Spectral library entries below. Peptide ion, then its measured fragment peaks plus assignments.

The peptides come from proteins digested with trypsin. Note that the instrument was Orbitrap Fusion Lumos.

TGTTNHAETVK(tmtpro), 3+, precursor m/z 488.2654
451.320 → 100 <y1>
226.825 → 26
550.388 → 25 <y2>
651.435 → 22 <y3>
780.478 → 16 <y4>
159.076 → 13 <b2>
851.515 → 13 <y5>
439.194 → 11 <int. HAET>
110.071 → 10 <imm. H>
494.792 → 8 <y6++>
654.283 → 7
297.635 → 7 <b6-H2O++>
681.370 → 7 <y10++>
895.389 → 6 <b9-H2O>
353.157 → 6 <int. TNH>
812.353 → 6 <b8>
397.676 → 6 <b8-H2O++>
483.229 → 5
594.262 → 5 <b6-H2O>
450.318 → 5
762.468 → 5 <y4-H2O>
711.307 → 5
737.323 → 5
305.215 → 5 <intact tag>
553.234 → 4
252.108 → 4 <int. NH>
424.196 → 4 <int. TNHA>
454.203 → 4 <int. TTNH>
672.367 → 4 <y10-H2O++>
426.208 → 4
551.810 → 4 <y7++>
388.286 → 4
421.183 → 4
511.225 → 4
561.299 → 4
209.103 → 4 <int. HA>
612.275 → 4 <b6>
913.400 → 3 <b9>
566.268 → 3
283.637 → 3
794.337 → 3 <b8-H2O>
582.265 → 3
652.864 → 3 <y9++>
662.348 → 3
878.368 → 3
833.499 → 3 <y5-H2O>
260.124 → 3 <b3>
665.299 → 3 <b7-H2O>
877.378 → 3
564.250 → 3
693.295 → 3
776.332 → 3
745.407 → 3
232.177 → 3
537.243 → 2
338.146 → 2 <int. HAE>
226.810 → 2
323.146 → 2 <int. NHA>
320.135 → 2 <int. HAE-H2O>
235.082 → 2
784.354 → 2 <a8>
1201.588 → 2
201.086 → 2 <int. AE>
382.875 → 2
Posterior probability: 99%